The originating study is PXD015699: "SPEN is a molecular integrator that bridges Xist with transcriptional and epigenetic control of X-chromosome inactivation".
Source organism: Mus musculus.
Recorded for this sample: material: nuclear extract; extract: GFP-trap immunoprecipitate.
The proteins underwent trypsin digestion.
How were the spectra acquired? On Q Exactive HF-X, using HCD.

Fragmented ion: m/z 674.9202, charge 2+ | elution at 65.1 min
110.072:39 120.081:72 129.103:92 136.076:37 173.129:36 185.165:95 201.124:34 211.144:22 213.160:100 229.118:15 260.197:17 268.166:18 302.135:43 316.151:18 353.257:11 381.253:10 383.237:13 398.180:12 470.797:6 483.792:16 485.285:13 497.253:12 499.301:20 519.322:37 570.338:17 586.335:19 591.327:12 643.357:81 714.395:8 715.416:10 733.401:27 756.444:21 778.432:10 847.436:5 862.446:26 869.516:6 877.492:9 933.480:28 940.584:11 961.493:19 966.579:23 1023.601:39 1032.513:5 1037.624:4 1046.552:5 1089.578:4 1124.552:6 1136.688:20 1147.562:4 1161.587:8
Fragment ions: {"110.07": "imm. H", "129.10": "y1-H2O", "136.08": "imm. Y", "185.17": "a2", "211.14": "int PL", "213.16": "b2", "268.17": "int LGP", "381.25": "int LLGP", "383.24": "y3", "483.79": "y8^2", "497.25": "int PYHV", "643.36": "y5", "756.44": "y6", "869.52": "y7", "966.58": "y8", "1023.60": "y9", "1136.69": "y10"}
Sequence: VLLGPLLPYHVK - 99%
Modifications: none | Calculated mass: 1347.8278 Da | Mass error: -1.5 ppm | Share of listed intensity explained: 53% | Bonds covered: 7 of 11 | Order taken from the database: V1-L2, P8-Y9, H10-K12